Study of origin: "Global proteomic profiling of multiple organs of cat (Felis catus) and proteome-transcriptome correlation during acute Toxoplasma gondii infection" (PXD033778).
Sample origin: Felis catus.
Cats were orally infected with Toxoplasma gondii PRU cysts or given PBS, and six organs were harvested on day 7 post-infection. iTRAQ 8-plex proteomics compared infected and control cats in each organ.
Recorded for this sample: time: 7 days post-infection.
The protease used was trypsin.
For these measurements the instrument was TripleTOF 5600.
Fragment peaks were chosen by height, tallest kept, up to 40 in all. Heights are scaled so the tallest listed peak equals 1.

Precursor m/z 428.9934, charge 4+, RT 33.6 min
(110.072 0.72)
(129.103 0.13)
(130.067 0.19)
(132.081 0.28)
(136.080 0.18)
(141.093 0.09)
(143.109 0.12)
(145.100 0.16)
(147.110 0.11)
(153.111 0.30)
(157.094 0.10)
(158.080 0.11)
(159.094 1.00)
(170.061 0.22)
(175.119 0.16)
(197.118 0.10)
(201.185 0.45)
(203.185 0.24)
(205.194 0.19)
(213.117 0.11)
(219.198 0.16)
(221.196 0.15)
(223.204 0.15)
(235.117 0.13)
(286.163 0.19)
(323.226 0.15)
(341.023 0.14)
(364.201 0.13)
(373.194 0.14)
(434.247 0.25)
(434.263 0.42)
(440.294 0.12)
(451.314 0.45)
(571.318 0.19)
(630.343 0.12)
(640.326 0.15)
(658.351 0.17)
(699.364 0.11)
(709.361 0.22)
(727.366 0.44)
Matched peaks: 110.072 is Imm-H, 159.094 is Imm-W, 286.163 is b2^2, 373.194 is b4^2, 434.263 is b1, 451.314 is y1, 571.318 is b2, 658.351 is b3, 727.366 is b4-H2O
Interpretation: [+304.2054]-EHSSLAFWK[+304.2054] [98%]
Modifications: an iTRAQ 8-plex tag on the N-terminus and an iTRAQ 8-plex tag on K9; Formula: C66[13C]14H121N19[15N]2O20; Calculated mass: 1711.9507 Da; Precursor mass error: -3.6 ppm; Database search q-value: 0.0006; Neutral mass: 1711.944 Da; Order not shown by the fragments: L5-W8